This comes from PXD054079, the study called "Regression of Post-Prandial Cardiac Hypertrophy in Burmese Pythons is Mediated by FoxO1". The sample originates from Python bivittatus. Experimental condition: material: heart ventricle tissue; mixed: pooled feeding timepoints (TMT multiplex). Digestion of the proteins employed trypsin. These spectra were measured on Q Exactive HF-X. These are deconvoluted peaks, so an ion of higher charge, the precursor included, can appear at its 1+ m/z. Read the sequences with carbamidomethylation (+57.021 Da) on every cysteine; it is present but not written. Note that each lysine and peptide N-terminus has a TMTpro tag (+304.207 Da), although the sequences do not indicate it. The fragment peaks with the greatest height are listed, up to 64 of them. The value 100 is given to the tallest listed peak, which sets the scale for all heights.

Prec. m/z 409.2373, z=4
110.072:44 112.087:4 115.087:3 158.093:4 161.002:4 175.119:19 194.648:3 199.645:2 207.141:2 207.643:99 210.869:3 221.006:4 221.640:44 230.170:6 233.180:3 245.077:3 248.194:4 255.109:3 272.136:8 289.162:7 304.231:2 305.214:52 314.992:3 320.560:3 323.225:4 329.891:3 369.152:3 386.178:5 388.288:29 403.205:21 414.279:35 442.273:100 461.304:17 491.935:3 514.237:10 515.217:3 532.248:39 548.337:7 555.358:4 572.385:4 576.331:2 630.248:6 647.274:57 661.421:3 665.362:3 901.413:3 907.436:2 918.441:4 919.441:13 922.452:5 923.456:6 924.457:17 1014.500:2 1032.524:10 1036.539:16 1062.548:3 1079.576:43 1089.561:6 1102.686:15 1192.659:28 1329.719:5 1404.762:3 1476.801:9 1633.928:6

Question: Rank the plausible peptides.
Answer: HLKDENNR [99%]

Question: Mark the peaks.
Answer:
175.119  y1
289.162  y2
403.205  y3
532.248  y4
647.274  y5
1079.576  y6
1192.659  y7
442.273  b1
221.640  b1²⁺
555.358  b2
329.891  b3³⁺
1102.686  b4
158.093  y1-NH3
272.136  y2-NH3
386.178  y3-NH3
514.237  y4-H2O
515.217  y4-NH3
630.248  y5-NH3
1062.548  y6-NH3
414.279  a1
1633.928  parent
245.077  int. DE
548.337  int. KD
661.421  int. LKD
110.072  imm H
112.087  imm R-NH3
305.214  cleaved tag

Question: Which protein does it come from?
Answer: Dynactin subunit 1 (DCTN1, A0A9F5JBJ0), residues 1078 to 1085.

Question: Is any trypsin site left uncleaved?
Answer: The sequence shows 1: after K3.